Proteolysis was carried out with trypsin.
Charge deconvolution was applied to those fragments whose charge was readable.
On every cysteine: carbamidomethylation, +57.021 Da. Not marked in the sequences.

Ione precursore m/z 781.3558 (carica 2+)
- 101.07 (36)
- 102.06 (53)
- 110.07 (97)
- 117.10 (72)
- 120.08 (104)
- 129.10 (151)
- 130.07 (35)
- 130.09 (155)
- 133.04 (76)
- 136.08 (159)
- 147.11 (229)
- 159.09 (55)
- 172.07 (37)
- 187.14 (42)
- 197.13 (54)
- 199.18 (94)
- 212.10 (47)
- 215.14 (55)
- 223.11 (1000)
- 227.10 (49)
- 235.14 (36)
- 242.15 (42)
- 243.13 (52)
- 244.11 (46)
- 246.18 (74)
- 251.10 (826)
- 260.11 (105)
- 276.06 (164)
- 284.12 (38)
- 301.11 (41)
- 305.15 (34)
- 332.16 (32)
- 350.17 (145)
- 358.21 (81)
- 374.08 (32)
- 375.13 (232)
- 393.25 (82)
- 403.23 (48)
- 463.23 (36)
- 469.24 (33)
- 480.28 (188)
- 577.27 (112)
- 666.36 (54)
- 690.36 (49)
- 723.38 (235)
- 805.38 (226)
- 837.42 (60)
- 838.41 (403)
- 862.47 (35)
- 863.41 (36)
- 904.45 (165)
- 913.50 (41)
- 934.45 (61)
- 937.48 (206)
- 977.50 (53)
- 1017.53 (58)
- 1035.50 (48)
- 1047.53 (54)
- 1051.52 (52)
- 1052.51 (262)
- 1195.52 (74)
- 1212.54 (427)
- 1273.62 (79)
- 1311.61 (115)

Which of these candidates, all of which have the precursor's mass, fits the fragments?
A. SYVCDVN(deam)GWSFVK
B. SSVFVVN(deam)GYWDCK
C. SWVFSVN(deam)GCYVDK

A, namely SYVCDVN(deam)GWSFVK. The matched b and y ions number 14 for A, 1 for B and 1 for C.

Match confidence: 0.99
Assignments:
120.08	immonium F
129.10	y1-H2O
130.09	y1-NH3
133.04	immonium C(cam)
136.08	immonium Y
147.11	y1
159.09	immonium W
223.11	a2
244.11	int GW
246.18	y2
251.10	b2
260.11	int VC
276.06	int CD
332.16	b3-H2O
350.17	b3
375.13	int VCD
393.25	y3
469.24	y8++
480.28	y4
666.36	y5
723.38	y6
838.41	y7
937.48	y8
1052.51	y9
1212.54	y10
1311.61	y11